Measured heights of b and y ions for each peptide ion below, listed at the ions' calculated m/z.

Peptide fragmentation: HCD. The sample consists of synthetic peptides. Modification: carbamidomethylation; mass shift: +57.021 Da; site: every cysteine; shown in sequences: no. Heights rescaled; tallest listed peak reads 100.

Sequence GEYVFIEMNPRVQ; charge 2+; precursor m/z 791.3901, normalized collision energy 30
147.076	33	y1
187.071	15	b2
246.145	3	y2
350.135	81	b3
402.246	4	y3
449.203	22	b4
499.299	51	y4
596.271	14	b5
613.342	35	y5
709.356	8	b6
744.382	42	y6
873.425	82	y7
986.509	68	y8
1133.577	100	y9
1232.646	16	y10

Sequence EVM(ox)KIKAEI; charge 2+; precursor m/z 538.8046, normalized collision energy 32
132.102	57	y1
229.118	47	b2
261.145	16	y2
332.182	10	y3
351.231	6	y6 2+
376.154	22	b3
408.736	14	b7 2+
424.749	84	y7 2+
460.277	100	y4
473.257	75	b8 2+
474.283	39	y8 2+
504.249	10	b4
573.361	67	y5
617.333	25	b5
701.456	82	y6
745.428	6	b6
816.465	12	b7
848.491	59	y7
945.507	14	b8
947.559	2	y8

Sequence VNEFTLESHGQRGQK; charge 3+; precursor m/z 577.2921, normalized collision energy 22
214.119	26	b2
343.161	16	b3
449.236	3	y8 2+
490.230	3	b4
513.757	3	y9 2+
570.299	13	y10 2+
620.823	48	y11 2+
694.357	55	y12 2+
758.879	100	y13 2+
815.900	55	y14 2+

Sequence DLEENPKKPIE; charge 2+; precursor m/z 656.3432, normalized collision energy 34
148.060	20	y1
229.118	100	b2
261.145	13	y2
358.161	42	b3
358.197	53	y3
413.245	11	y7 2+
413.701	4	b7 2+
477.766	13	y8 2+
486.292	33	y4
487.203	18	b4
526.275	4	b9 2+
542.288	29	y9 2+
582.817	9	b10 2+
598.830	16	y10 2+
601.246	4	b5
614.387	7	y5
711.440	51	y6
825.483	13	y7
954.489	24	b8
1083.568	9	y9